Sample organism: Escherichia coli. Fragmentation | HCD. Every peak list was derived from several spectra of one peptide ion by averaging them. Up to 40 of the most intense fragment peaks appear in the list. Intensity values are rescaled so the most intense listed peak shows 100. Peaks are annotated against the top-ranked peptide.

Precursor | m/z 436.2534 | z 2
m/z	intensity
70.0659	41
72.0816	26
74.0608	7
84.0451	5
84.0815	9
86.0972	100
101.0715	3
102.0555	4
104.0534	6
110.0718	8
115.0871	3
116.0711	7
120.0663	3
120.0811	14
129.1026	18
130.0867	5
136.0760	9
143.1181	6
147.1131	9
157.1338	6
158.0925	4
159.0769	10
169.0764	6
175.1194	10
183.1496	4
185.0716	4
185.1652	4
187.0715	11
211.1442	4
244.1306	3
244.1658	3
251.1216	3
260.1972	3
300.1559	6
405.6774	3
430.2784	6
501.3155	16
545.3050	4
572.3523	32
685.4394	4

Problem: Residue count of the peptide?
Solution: Its length is 9 residues.

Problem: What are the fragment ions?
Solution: 175.1194 -> y1, 430.2784 -> y4, 501.3155 -> y5, 572.3523 -> y6, 685.4394 -> y7, 187.0715 -> b2, 300.1559 -> b3, 158.0925 -> y1-NH3, 159.0769 -> a2, 86.0972 -> imm L/I

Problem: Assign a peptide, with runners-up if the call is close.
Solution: DAIAAALAR
Reliability: confident

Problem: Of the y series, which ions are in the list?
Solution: y1, y4, y5, y6 and y7.

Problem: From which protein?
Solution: Ion-translocating oxidoreductase complex subunit C (rsxC, P77611), residues 491 to 499.

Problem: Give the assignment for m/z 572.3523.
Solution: The annotation at m/z 572.3523 is y6, which stands for the last 6 residues (AAALAR), charge 1+.

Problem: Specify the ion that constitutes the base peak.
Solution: The signal at m/z 86.0972 corresponds to imm L/I, namely the immonium ion of leucine or isoleucine.